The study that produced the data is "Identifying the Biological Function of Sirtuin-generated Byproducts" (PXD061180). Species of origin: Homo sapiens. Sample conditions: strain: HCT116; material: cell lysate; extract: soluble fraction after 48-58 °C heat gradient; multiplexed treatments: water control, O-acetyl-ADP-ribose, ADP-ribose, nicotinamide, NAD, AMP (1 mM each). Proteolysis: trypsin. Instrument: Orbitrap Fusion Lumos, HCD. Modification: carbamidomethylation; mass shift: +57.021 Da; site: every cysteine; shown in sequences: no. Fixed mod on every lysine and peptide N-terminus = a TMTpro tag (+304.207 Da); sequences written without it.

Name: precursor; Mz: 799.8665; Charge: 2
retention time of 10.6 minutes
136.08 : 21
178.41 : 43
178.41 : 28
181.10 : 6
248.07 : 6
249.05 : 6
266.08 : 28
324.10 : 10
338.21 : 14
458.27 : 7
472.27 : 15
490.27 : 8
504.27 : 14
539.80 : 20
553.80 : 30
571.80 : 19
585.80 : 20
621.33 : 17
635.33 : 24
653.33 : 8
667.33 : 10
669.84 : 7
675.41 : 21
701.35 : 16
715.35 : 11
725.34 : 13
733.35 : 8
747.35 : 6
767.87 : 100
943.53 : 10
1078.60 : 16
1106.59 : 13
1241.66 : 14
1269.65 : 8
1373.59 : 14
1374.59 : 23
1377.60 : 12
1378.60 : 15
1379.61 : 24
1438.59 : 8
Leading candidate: RVDGM[Oxidation]QYYCS (confident, 99%)
Monoisotopic mass: 1597.7190 Da | Mass error: -0.3 ppm | Matched intensity: 37% | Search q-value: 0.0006 | Organism: Homo sapiens | Neutral mass: 1597.718 Da | Residues the ladder does not order: R1-D3, G4-Q6
Peak identities:
136.08 : 21 (immonium Y)
178.41 : 43 (?)
178.41 : 28 (?)
181.10 : 6 (?)
248.07 : 6 (y2-18)
249.05 : 6 (?)
266.08 : 28 (y2)
324.10 : 10 (?)
338.21 : 14 (?)
458.27 : 7 (?)
472.27 : 15 (?)
490.27 : 8 (?)
504.27 : 14 (b6^2+)
539.80 : 20 (?)
553.80 : 30 (?)
571.80 : 19 (?)
585.80 : 20 (b7^2+)
621.33 : 17 (?)
635.33 : 24 (?)
653.33 : 8 (?)
667.33 : 10 (b8^2+)
669.84 : 7 (?)
675.41 : 21 (b3)
701.35 : 16 (?)
715.35 : 11 (?)
725.34 : 13 (?)
733.35 : 8 (?)
747.35 : 6 (b9^2+)
767.87 : 100 (prec-64^2+)
943.53 : 10 (b6-64)
1078.60 : 16 (?)
1106.59 : 13 (b7-64)
1241.66 : 14 (?)
1269.65 : 8 (b8-64)
1373.59 : 14 (?)
1374.59 : 23 (?)
1377.60 : 12 (?)
1378.60 : 15 (?)
1379.61 : 24 (?)
1438.59 : 8 (?)